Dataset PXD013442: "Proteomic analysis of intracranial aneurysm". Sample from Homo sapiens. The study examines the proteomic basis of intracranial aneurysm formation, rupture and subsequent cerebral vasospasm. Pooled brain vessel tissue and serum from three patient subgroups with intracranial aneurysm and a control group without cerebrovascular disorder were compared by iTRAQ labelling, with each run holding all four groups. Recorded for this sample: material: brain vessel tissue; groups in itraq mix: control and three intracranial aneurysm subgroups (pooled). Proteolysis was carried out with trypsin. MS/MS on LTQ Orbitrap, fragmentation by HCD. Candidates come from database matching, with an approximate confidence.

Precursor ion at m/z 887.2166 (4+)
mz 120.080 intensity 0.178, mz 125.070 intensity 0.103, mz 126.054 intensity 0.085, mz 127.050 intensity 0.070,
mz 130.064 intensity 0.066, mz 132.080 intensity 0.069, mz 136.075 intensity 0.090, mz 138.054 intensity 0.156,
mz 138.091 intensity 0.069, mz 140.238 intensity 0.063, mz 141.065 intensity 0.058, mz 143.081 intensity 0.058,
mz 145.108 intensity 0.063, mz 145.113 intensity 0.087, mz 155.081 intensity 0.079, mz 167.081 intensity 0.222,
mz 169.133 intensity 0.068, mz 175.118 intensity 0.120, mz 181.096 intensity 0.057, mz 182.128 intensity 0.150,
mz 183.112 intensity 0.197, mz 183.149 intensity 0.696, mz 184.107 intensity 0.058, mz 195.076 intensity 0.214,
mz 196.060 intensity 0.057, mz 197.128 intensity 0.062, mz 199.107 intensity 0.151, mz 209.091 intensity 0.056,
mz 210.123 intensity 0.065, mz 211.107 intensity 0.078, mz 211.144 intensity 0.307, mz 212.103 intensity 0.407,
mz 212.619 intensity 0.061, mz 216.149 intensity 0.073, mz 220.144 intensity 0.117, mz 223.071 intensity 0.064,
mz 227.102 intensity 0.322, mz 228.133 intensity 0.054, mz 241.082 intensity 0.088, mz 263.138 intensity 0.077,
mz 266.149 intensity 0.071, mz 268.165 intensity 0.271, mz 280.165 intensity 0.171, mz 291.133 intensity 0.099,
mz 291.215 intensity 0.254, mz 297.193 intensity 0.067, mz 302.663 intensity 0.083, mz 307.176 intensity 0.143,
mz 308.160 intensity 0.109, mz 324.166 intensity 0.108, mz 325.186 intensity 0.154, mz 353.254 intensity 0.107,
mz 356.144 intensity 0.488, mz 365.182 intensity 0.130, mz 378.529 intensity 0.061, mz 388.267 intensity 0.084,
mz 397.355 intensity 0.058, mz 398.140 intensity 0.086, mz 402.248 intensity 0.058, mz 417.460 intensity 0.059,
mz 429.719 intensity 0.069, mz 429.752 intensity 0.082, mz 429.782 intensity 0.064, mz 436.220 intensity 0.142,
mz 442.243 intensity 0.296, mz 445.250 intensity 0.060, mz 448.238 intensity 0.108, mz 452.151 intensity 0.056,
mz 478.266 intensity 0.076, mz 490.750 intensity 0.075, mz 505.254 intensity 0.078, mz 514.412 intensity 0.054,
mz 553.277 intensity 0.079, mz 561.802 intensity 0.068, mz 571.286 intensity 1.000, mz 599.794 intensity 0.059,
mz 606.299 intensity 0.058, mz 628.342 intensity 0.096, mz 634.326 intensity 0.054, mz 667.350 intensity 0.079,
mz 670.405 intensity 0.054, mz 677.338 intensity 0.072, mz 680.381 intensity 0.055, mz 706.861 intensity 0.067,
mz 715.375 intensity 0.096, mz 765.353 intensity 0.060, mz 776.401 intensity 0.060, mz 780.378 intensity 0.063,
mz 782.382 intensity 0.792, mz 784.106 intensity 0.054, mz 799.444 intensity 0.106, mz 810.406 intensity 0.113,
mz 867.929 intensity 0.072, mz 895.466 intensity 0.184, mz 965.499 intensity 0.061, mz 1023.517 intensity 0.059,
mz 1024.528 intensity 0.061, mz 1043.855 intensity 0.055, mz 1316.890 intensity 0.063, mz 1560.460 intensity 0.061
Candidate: [iTRAQ4plex]-APEEPNIQVNPLGIPVNSK[iTRAQ4plex]EPEEVATC[Propionamide]VGR 35%
Labelled peaks: {"145.108": "whole tag", "175.118": "y1+", "216.149": "b1+", "268.165": "internal PLG", "325.186": "internal PNI", "356.144": "internal PEE", "442.243": "b3+", "505.254": "y4+", "553.277": "b4-H2O+", "571.286": "b4+", "606.299": "y5+", "628.342": "internal K[iTRAQ4plex]EPE", "677.338": "y6+", "765.353": "b6-NH3+", "776.401": "y7+", "782.382": "b6+", "799.444": "internal PVNSK[iTRAQ4plex]E", "810.406": "y13++", "895.466": "b7+", "965.499": "y16++", "1023.517": "b8+", "1024.528": "b8+ M+1"}